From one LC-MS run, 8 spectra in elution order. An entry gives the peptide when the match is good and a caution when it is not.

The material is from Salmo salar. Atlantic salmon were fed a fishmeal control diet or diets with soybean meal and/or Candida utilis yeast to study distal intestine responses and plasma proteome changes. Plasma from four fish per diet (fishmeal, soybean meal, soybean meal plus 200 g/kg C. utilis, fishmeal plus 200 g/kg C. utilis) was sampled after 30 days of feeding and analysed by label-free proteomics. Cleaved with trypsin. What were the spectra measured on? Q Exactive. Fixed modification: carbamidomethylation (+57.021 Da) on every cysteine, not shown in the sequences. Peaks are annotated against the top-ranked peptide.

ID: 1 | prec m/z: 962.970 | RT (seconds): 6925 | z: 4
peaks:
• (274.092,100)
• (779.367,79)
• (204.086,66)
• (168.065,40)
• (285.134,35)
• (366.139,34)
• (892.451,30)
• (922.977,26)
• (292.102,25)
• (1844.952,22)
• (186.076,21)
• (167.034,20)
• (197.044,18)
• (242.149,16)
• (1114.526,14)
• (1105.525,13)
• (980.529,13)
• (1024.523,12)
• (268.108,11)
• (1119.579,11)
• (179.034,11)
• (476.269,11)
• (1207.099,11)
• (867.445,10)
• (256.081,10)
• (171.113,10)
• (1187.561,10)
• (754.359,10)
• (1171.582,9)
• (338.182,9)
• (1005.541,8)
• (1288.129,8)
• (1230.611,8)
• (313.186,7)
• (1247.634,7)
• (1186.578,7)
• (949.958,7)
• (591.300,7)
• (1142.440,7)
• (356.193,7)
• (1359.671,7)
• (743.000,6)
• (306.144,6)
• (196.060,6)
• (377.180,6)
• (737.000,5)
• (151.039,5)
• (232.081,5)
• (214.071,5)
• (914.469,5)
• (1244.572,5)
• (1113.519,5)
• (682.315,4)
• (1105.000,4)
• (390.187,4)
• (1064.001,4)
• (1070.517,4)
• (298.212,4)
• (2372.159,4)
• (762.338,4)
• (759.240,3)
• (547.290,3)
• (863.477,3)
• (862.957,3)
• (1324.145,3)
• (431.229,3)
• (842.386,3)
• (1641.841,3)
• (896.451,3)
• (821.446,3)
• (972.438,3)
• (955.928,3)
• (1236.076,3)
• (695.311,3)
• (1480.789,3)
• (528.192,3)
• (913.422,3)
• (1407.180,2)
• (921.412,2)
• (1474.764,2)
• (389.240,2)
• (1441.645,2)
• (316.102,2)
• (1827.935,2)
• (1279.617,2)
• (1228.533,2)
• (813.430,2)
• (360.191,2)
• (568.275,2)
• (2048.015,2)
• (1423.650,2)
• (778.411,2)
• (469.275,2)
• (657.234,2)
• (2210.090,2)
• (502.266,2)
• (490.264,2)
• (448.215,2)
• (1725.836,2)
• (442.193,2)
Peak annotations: 338.18 = y2 | 568.28 = y4 | 682.32 = y5 | 779.37 = y6 | 390.19 = y6++ | 892.45 = y7 | 1005.54 = y8 | 1119.58 = y9 | 1247.63 = y10 | 285.13 = b2 | 1142.44 = b10 | 955.93 = b18++ | 743.00 = b21+++ | 762.34 = y6-NH3 | 1230.61 = y10-NH3 | 1024.52 = y18-NH3++ | 1105.00 = b21-H2O++ | 356.19 = int. LQN | 442.19 = int. PNTE | 469.28 = int. LLQN
Interpretation: FHPDSNDDDVKELNVGGATNTFLLQNLLPNTEYR isolated at M+2 (45%); alternatively FHPDSNDDDVKELNVGGATN[Deamidated]TFLLQNLLPNTEYR isolated at M+1 (35%); alternatively FHPDSNDDDVKELN[Deamidated]VGGATNTFLLQNLLPNTEYR isolated at M+1 (5%)
The 1 Da shift has two readings: isotope or deamidation.
From protein: Fibronectin (LOC106593628, A0ABM3D587); Residues: 1407-1440

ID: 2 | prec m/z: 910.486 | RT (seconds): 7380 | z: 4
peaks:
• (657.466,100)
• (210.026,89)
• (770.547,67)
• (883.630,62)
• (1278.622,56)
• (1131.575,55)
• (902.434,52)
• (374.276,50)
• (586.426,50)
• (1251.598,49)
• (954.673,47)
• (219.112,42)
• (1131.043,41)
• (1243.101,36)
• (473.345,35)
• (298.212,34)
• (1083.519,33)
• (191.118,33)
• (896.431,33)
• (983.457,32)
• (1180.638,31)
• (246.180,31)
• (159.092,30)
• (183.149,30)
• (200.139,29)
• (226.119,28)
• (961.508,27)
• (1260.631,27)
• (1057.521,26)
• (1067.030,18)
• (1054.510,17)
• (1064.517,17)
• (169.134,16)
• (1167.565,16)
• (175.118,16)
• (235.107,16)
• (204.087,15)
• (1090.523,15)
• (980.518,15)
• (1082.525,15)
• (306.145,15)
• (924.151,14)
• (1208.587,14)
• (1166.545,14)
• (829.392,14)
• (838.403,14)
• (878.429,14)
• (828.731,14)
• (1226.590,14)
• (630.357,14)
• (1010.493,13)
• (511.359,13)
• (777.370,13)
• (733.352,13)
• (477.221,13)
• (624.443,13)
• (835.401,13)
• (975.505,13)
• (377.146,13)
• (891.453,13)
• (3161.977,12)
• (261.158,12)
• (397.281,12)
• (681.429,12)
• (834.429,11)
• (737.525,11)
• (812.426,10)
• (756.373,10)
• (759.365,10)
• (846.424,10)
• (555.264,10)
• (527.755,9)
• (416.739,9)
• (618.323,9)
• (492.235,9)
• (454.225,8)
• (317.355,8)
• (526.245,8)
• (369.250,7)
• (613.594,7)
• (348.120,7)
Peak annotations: 246.18 = y2 | 374.28 = y3 | 473.35 = y4 | 586.43 = y5 | 657.47 = y6 | 770.55 = y7 | 883.63 = y8 | 954.67 = y9 | 219.11 = b2 | 306.15 = b3 | 759.37 = b7 | 896.43 = b8 | 1278.62 = b11 | 1131.04 = b20++ | 1166.55 = b21++ | 1260.63 = b11-H2O | 1057.52 = b19-H2O++ | 1208.59 = b22-NH3++ | 1251.60 = b23-H2O++ | 191.12 = a2 | 226.12 = int. PQ | 235.11 = int. YA | 298.21 = int. ALL | 369.25 = int. ALLA | 397.28 = int. LALV | 477.22 = int. PGGHQ | 777.37 = int. PQLDHW | 159.09 = Imm-W
Interpretation: FASPQLDHWPVPGGHQYTLEATSYALLALVKVK isolated at M+2 (95%)

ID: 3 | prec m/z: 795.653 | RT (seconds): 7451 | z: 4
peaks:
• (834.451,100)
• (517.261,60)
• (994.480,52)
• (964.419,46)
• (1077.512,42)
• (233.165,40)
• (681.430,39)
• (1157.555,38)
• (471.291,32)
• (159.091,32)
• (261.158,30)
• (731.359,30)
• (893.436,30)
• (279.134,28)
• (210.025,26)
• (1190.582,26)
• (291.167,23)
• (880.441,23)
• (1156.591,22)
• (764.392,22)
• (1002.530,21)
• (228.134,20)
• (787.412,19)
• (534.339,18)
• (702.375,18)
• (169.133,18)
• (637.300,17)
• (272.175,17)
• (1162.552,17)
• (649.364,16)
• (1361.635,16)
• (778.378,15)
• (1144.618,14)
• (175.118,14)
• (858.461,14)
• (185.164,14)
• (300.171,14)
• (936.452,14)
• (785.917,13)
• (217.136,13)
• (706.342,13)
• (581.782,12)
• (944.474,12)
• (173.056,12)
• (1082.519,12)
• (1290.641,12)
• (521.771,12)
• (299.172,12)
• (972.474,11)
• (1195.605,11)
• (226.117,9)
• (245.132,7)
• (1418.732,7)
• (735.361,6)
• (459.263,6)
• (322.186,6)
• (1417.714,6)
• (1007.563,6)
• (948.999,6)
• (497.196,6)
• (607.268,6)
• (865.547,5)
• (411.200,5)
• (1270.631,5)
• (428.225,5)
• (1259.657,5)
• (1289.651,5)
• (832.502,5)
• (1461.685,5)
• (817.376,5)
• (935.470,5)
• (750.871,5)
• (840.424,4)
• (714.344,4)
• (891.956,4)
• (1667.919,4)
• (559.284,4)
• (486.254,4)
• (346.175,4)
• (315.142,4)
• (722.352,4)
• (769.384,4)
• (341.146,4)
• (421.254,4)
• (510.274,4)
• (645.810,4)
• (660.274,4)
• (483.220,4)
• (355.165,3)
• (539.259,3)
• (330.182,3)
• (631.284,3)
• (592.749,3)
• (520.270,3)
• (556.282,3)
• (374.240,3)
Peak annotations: 291.17 = y3 | 517.26 = y5 | 702.38 = y7 | 858.46 = y9 | 1002.53 = y11 | 1162.55 = y12 | 581.78 = y12++ | 645.81 = y13++ | 1361.64 = y14 | 787.41 = y16++ | 880.44 = y17++ | 944.47 = y18++ | 607.27 = b5 | 706.34 = b6 | 964.42 = b8 | 1077.51 = b9 | 539.26 = b9++ | 1190.58 = b10 | 1289.65 = b11 | 1417.71 = b12 | 637.30 = y13-NH3++ | 722.35 = y15-NH3++ | 817.38 = b7-H2O | 935.47 = b16-NH3++ | 299.17 = int. VAQ | 159.09 = Imm-W
Interpretation: KYDAEVEELLVQWIVAQCGSGVGKPESGK isolated at M+3 (99%)

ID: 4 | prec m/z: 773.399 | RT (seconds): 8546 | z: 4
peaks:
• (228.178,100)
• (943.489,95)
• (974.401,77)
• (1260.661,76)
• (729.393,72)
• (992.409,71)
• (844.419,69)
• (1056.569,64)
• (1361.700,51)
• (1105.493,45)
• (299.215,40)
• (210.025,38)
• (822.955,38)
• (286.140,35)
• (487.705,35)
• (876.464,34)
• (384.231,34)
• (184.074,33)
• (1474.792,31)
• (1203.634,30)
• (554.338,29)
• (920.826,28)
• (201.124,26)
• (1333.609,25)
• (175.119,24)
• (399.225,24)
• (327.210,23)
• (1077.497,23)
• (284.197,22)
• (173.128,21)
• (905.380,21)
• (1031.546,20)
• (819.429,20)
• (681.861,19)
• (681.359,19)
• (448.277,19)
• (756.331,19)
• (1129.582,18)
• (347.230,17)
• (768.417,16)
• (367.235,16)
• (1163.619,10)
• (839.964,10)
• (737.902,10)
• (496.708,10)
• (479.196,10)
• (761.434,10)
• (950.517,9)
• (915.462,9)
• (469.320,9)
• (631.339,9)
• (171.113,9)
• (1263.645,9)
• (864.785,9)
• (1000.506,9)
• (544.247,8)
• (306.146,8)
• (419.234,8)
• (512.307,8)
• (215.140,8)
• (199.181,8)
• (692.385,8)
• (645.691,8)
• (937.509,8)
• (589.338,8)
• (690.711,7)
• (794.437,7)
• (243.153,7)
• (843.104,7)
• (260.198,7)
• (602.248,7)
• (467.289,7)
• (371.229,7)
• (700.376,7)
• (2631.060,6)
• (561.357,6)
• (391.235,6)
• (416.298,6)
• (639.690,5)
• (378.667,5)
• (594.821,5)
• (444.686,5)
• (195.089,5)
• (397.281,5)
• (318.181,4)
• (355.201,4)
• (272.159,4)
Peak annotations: 175.12 = y1 | 416.30 = y3 | 729.39 = y6 | 844.42 = y7 | 943.49 = y8 | 1056.57 = y9 | 1203.63 = y10 | 1260.66 = y11 | 1361.70 = y12 | 681.36 = y12++ | 1474.79 = y13 | 737.90 = y13++ | 794.44 = y14++ | 822.96 = y15++ | 920.83 = y25+++ | 602.25 = b5 | 905.38 = b8 | 992.41 = b9 | 496.71 = b9++ | 1105.49 = b10 | 1333.61 = b12 | 184.07 = b2-H2O | 756.33 = b7-H2O | 378.67 = b7-H2O++ | 444.69 = b8-NH3++ | 974.40 = b9-H2O | 487.71 = b9-H2O++ | 544.25 = b10-H2O++ | 1077.50 = a10 | 171.11 = int. IG | 173.13 = int. SI-CO | 201.12 = int. SI | 215.14 = int. LT | 272.16 = int. LTG | 284.20 = int. IGL | 286.14 = int. DIG | 306.15 = int. TGF | 318.18 = int. GFI | 397.28 = int. IGLL | 399.23 = int. LDIG | 681.86 = y12++ 13C
Interpretation: NSERDATMSILDIGLLTGFIVDTD[Dehydrated]DLKR (40%); alternatively NSERDATMSILDIGLLTGFIVDTDD[Dehydrated]LKR (40%); alternatively NSERDATMSILDIGLLTGFIVDT[Dehydrated]DDLKR (10%)
Same sequence; the site is what is uncertain.

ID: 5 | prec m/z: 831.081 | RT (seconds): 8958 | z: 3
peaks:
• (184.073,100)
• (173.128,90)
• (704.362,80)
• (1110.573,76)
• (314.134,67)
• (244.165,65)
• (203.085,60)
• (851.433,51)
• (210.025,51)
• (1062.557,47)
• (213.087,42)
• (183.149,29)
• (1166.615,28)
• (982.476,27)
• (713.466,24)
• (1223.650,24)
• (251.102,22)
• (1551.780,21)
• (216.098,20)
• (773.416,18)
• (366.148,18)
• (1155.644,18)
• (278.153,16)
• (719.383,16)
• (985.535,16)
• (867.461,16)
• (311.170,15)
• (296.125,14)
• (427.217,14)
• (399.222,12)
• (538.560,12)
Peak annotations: 278.15 = y2 | 704.36 = y6 | 851.43 = y7 | 982.48 = y8 | 1110.57 = y9 | 1223.65 = y10 | 1551.78 = y13 | 1062.56 = y19++ | 203.09 = b2 | 366.15 = b3 | 216.10 = int. SAG | 296.13 = int. PTD-H2O | 314.13 = int. PTD | 427.22 = int. PTDL
Interpretation: MAYSAGLMIDNVLKMFPTDLMK isolated at M+2 (90%)

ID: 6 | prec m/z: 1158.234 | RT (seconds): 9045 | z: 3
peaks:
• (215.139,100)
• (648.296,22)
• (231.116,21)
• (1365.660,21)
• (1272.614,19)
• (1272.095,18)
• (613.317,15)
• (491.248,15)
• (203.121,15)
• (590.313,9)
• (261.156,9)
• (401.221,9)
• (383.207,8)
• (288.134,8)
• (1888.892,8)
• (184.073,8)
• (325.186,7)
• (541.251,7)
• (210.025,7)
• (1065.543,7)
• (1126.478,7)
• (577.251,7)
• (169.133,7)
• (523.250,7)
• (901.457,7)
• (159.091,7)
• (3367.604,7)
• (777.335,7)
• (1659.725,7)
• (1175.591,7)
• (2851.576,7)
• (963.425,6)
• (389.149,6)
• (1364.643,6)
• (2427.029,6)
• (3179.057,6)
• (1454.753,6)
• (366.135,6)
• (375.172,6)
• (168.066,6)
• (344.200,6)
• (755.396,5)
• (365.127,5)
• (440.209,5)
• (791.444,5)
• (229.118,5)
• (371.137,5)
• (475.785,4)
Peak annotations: 261.16 = y2 | 577.25 = y5 | 648.30 = y6 | 777.34 = y7 | 963.43 = y8 | 1126.48 = y9 | 1659.73 = y13 | 1888.89 = y15 | 1364.64 = y22++ | 231.12 = b2 | 344.20 = b3 | 613.32 = b5-H2O | 203.12 = a2 | 325.19 = int. PVQ | 383.21 = int. WPV | 401.22 = int. LTW | 159.09 = Imm-W
Interpretation: VMLTWLWPVQDTITKYELQYWEANSDNK isolated at M+1 (70%); alternatively VMLTWLWPVQ[Deamidated]DTITKYELQYWEANSDNK (20%)
The 1 Da shift has two readings: isotope or deamidation.
From protein: Receptor-type tyrosine-protein phosphatase F (LOC106569653, A0ABM3CV27); Residues: 538-565

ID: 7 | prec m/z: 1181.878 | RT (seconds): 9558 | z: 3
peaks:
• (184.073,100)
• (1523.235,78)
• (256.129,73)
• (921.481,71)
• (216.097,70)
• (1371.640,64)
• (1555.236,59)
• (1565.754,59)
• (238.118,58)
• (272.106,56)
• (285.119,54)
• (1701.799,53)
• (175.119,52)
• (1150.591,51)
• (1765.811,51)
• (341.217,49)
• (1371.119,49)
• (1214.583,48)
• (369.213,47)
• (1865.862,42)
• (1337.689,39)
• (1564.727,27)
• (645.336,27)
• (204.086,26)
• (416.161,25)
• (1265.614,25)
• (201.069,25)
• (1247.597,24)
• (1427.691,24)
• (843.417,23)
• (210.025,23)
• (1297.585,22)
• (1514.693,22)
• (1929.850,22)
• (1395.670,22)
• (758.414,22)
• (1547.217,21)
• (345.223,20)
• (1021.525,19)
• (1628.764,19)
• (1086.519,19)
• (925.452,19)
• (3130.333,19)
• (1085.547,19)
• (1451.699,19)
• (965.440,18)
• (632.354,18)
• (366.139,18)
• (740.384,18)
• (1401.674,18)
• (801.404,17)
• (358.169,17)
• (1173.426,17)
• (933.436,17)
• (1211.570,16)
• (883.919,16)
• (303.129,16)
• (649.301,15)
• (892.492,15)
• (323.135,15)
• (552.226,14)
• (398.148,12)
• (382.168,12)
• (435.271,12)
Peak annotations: 175.12 = y1 | 435.27 = y3 | 843.42 = y6 | 1085.55 = y8 | 1214.58 = y9 | 1514.69 = y11 | 1929.85 = y14 | 965.44 = y14++ | 1297.59 = y20++ | 1371.12 = y21++ | 1555.24 = y25++ | 632.35 = y5-CH4SO | 1150.59 = y9-CH4SO | 1865.86 = y14-CH4SO | 933.44 = y14-CH4SO++ | 201.07 = b2-H2O | 272.11 = b3-H2O | 416.16 = b5-H2O | 216.10 = int. SAG | 238.12 = int. PSA-H2O | 256.13 = int. PSA | 303.13 = int. SAGS | 369.21 = int. PSAL
Interpretation: MSAGSPSALFTAYTDIYHN[Deamidated]NWEELFNM[Oxidation]LFR isolated at M+1 (85%); alternatively MSAGSPSALFTAYTDIYHNN[Deamidated]WEELFNM[Oxidation]LFR isolated at M+1 (5%)
From protein: Vitronectin (LOC106581031, A0A1S3NSE7); Residues: 381-410

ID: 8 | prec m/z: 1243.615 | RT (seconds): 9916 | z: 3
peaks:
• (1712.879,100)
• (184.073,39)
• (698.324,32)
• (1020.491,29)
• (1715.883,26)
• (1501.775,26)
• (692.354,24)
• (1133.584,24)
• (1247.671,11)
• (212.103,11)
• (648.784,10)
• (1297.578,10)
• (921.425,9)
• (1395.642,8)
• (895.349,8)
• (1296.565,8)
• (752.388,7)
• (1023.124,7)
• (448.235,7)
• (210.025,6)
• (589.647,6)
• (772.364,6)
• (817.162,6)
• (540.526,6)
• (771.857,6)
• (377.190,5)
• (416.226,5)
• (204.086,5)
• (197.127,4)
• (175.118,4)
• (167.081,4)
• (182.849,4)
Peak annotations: 175.12 = y1 | 377.19 = y3 | 448.24 = y4 | 692.35 = y6 | 921.43 = y8 | 1020.49 = y9 | 1133.58 = y10 | 1501.78 = y14 | 1712.88 = y16 | 1296.57 = b12 | 1395.64 = b13 | 895.35 = b8-NH3 | 197.13 = int. VP | 212.10 = int. PN | 1297.58 = b12 13C
Interpretation: TFDNSAFEVDAVVFAMGLVPNPSALLVNDMLAMAR isolated at M+3 (90%)